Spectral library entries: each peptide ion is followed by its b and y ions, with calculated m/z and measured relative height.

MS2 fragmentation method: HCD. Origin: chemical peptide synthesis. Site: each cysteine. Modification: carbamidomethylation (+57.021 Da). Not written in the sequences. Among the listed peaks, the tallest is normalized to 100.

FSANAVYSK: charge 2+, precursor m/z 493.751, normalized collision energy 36
[147.1128, 21.0%] (y1)
[234.1448, 53.0%] (y2)
[235.1077, 27.0%] (b2)
[397.2082, 100.0%] (y3)
[420.1878, 5.0%] (b4)
[496.2766, 29.0%] (y4)
[567.3137, 21.0%] (y5)
[681.3566, 25.0%] (y6)
[752.3937, 38.0%] (y7)
[839.4258, 38.0%] (y8)

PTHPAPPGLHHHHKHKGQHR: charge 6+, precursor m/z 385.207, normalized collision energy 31
[156.5926, 4.0%] (y2(2+))
[168.5870, 20.0%] (b3(2+))
[175.1190, 100.0%] (y1)
[199.1077, 3.0%] (b2)
[217.1133, 8.0%] (b4(2+))
[249.1326, 7.0%] (y4(2+))
[252.6319, 20.0%] (b5(2+))
[254.8088, 4.0%] (y6(3+))
[297.5071, 2.0%] (y7(3+))
[301.1583, 12.0%] (b6(2+))
[312.1779, 18.0%] (y2)
[313.1801, 22.0%] (y5(2+))
[336.1666, 87.0%] (b3)
[343.1934, 31.0%] (y8(3+))
[378.1954, 3.0%] (b8(2+))
[381.7095, 77.0%] (y6(2+))
[388.8797, 22.0%] (y9(3+))
[433.2194, 10.0%] (b4)
[434.5660, 64.0%] (y10(3+))
[440.2365, 10.0%] (y3)
[445.7570, 27.0%] (y7(2+))
[480.2523, 34.0%] (y11(3+))
[497.2579, 99.0%] (y4)
[503.2669, 5.0%] (b10(2+))
[504.2565, 35.0%] (b5)
[514.2864, 41.0%] (y8(2+))
[517.9470, 6.0%] (y12(3+))
[536.9542, 24.0%] (y13(3+))
[569.3051, 94.0%] (y14(3+))
[582.8159, 33.0%] (y9(2+))
[601.6560, 12.0%] (y15(3+))
[625.3528, 52.0%] (y5)
[651.3454, 27.0%] (y10(2+))
[719.8748, 8.0%] (y11(2+))
[755.3835, 8.0%] (b8)
[762.4118, 38.0%] (y6)
[776.4169, 8.0%] (y12(2+))
[804.9276, 7.0%] (y13(2+))
[853.4540, 9.0%] (y14(2+))
[868.4676, 4.0%] (b9)
[890.5067, 12.0%] (y7)
[1027.5657, 7.0%] (y8)
[1164.6245, 2.0%] (y9)

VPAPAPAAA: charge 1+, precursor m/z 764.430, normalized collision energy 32
[161.0921, 2.0%] (y2)
[197.1284, 12.0%] (b2)
[232.1292, 3.0%] (y3)
[268.1656, 19.0%] (b3)
[329.1819, 100.0%] (y4)
[365.2183, 11.0%] (b4)
[400.2191, 7.0%] (y5)
[436.2554, 37.0%] (b5)
[497.2718, 54.0%] (y6)
[533.3082, 2.0%] (b6)
[568.3090, 8.0%] (y7)
[604.3453, 8.0%] (b7)
[665.3617, 16.0%] (y8)
[675.3824, 7.0%] (b8)

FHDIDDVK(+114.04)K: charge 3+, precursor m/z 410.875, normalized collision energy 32
[147.1128, 23.0%] (y1)
[200.5844, 2.0%] (b3(2+))
[285.1346, 100.0%] (b2)
[314.6399, 5.0%] (b5(2+))
[372.1534, 4.0%] (b6(2+))
[389.2507, 39.0%] (y2)
[400.1616, 86.0%] (b3)
[488.3191, 6.0%] (y3)
[513.2456, 25.0%] (b4)
[603.3461, 8.0%] (y4)
[628.2725, 24.0%] (b5)
[718.3730, 6.0%] (y5)
[743.2995, 51.0%] (b6)
[842.3679, 10.0%] (b7)

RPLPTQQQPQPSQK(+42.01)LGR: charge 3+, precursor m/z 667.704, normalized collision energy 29
[232.1404, 4.0%] (y2)
[254.1611, 10.0%] (b2)
[345.2245, 3.0%] (y3)
[347.2057, 3.0%] (b6(2+))
[367.2452, 22.0%] (b3)
[411.2350, 12.0%] (b7(2+))
[414.2403, 18.0%] (y7(2+))
[475.2643, 19.0%] (b8(2+))
[515.3300, 2.0%] (y4)
[523.7907, 6.0%] (b9(2+))
[526.7960, 21.0%] (y9(2+))
[565.3456, 8.0%] (b5)
[587.8200, 4.0%] (b10(2+))
[643.3886, 4.0%] (y5)
[693.4042, 22.0%] (b6)
[730.4206, 5.0%] (y6)
[821.4628, 20.0%] (b7)
[827.4734, 100.0%] (y7)
[949.5214, 47.0%] (b8)
[955.5320, 4.0%] (y8)
[1052.5847, 54.0%] (y9)
[1174.6327, 6.0%] (b10)

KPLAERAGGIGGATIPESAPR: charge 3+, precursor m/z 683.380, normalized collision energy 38
[175.1190, 25.0%] (y1)
[226.1550, 11.0%] (b2)
[272.1717, 14.0%] (y2)
[328.6718, 13.0%] (y6(2+))
[343.2088, 4.0%] (y3)
[430.2408, 41.0%] (y4)
[554.3171, 5.0%] (b12(2+))
[559.2834, 15.0%] (y5)
[589.8356, 9.0%] (b13(2+))
[640.3595, 6.0%] (b14(2+))
[656.3362, 100.0%] (y6)
[677.3597, 4.0%] (y15(2+))
[755.4102, 8.0%] (y16(2+))
[769.4203, 11.0%] (y7)
[855.4501, 16.0%] (y18(2+))
[870.4680, 8.0%] (y8)
[911.9921, 33.0%] (y19(2+))
[941.5051, 5.0%] (y9)
[960.5185, 96.0%] (y20(2+))
[998.5266, 8.0%] (y10)
[1055.5480, 11.0%] (y11)
[1107.6270, 8.0%] (b12)
[1178.6641, 4.0%] (b13)
[1353.7122, 4.0%] (y15)

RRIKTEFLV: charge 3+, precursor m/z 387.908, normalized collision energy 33
[118.0863, 40.6%] (y1)
[157.1084, 1.4%] (b2(2+))
[231.1703, 7.2%] (y2)
[277.6979, 2.9%] (b4(2+))
[313.2095, 2.9%] (b2)
[328.2217, 1.4%] (b5(2+))
[392.7430, 81.2%] (b6(2+))
[426.2935, 4.3%] (b3)
[466.2773, 100.0%] (b7(2+))
[522.8193, 47.8%] (b8(2+))
[784.4788, 5.8%] (b6)
[931.5472, 4.3%] (b7)

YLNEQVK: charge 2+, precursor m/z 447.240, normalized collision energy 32
[147.1128, 8.0%] (y1)
[246.1812, 9.0%] (y2)
[277.1547, 11.0%] (b2)
[374.2398, 8.0%] (y3)
[391.1976, 2.0%] (b3)
[503.2824, 13.0%] (y4)
[520.2402, 2.0%] (b4)
[617.3253, 100.0%] (y5)
[730.4094, 42.0%] (y6)

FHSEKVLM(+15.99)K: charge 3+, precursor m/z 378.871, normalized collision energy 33
[147.1128, 39.0%] (y1)
[253.6540, 2.0%] (y4(2+))
[285.1346, 100.0%] (b2)
[294.1482, 39.0%] (y2)
[317.7014, 3.0%] (y5(2+))
[364.6899, 3.0%] (b6(2+))
[372.1666, 20.0%] (b3)
[407.2323, 47.0%] (y3)
[425.7388, 6.0%] (y7(2+))
[494.2682, 8.0%] (y8(2+))
[501.2092, 9.0%] (b4)
[506.3007, 18.0%] (y4)
[629.3042, 7.0%] (b5)
[634.3956, 6.0%] (y5)
[728.3726, 3.0%] (b6)
[850.4703, 4.0%] (y7)

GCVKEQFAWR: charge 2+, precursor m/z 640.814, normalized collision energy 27
[175.1190, 21.0%] (y1)
[218.0594, 83.0%] (b2)
[317.1278, 31.0%] (b3)
[361.1983, 16.0%] (y2)
[432.2354, 18.0%] (y3)
[445.2228, 6.0%] (b4)
[482.7536, 53.0%] (y7(2+))
[532.2878, 50.0%] (y8(2+))
[574.2654, 20.0%] (b5)
[579.3038, 26.0%] (y4)
[612.3032, 18.0%] (y9(2+))
[702.3239, 10.0%] (b6)
[707.3624, 45.0%] (y5)
[836.4050, 100.0%] (y6)
[849.3923, 5.0%] (b7)
[920.4294, 8.0%] (b8)
[964.4999, 70.0%] (y7)
[1063.5684, 30.0%] (y8)
[1106.5088, 6.0%] (b9)

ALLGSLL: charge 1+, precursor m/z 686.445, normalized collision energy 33
[132.1019, 4.3%] (y1)
[185.1284, 100.0%] (b2)
[245.1860, 43.0%] (y2)
[298.2125, 40.9%] (b3)
[332.2180, 7.5%] (y3)
[355.2340, 31.2%] (b4)
[389.2395, 15.1%] (y4)
[442.2660, 77.4%] (b5)
[502.3235, 36.5%] (y5)
[555.3501, 17.2%] (b6)

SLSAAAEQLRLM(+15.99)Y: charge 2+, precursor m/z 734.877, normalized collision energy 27
[182.0812, 4.0%] (y1)
[201.1234, 51.0%] (b2)
[288.1554, 27.0%] (b3)
[329.1166, 23.0%] (y2)
[359.1925, 14.0%] (b4)
[430.2296, 19.0%] (b5)
[442.2006, 15.0%] (y3)
[501.2667, 9.0%] (b6)
[514.2802, 6.0%] (b10(2+))
[520.2657, 2.0%] (y8(2+))
[555.7842, 5.0%] (y9(2+))
[570.8222, 3.0%] (b11(2+))
[591.3028, 2.0%] (y10(2+))
[598.3018, 52.0%] (y4)
[630.3093, 6.0%] (b7)
[634.8188, 7.0%] (y11(2+))
[644.3399, 4.0%] (b12(2+))
[711.3858, 42.0%] (y5)
[758.3679, 5.0%] (b8)
[839.4444, 47.0%] (y6)
[871.4520, 5.0%] (b9)
[968.4870, 72.0%] (y7)
[1027.5531, 27.0%] (b10)
[1039.5240, 100.0%] (y8)
[1110.5612, 58.0%] (y9)
[1140.6372, 15.0%] (b11)
[1181.5983, 21.0%] (y10)
[1268.6304, 37.0%] (y11)

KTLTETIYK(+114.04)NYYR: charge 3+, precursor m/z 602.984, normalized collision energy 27
[175.1190, 16.0%] (y1)
[230.1499, 4.0%] (b2)
[337.6896, 4.0%] (b6(2+))
[338.1823, 24.0%] (y2)
[343.2340, 2.0%] (b3)
[429.2169, 24.0%] (y5(2+))
[444.2816, 4.0%] (b4)
[501.2456, 30.0%] (y3)
[510.7485, 63.0%] (y6(2+))
[567.2905, 9.0%] (y7(2+))
[573.3243, 18.0%] (b5)
[596.8323, 5.0%] (b9(2+))
[615.2885, 100.0%] (y4)
[617.8144, 9.0%] (y8(2+))
[653.8537, 3.0%] (b10(2+))
[674.3719, 50.0%] (b6)
[682.3357, 3.0%] (y9(2+))
[732.8595, 11.0%] (y10(2+))
[735.3854, 3.0%] (b11(2+))
[787.4560, 65.0%] (b7)
[789.4016, 8.0%] (y11(2+))
[839.9254, 12.0%] (y12(2+))
[857.4265, 58.0%] (y5)
[950.5193, 21.0%] (b8)
[1020.4897, 79.0%] (y6)
[1133.5739, 8.0%] (y7)
[1192.6572, 3.0%] (b9)
[1234.6215, 6.0%] (y8)
[1363.6641, 2.0%] (y9)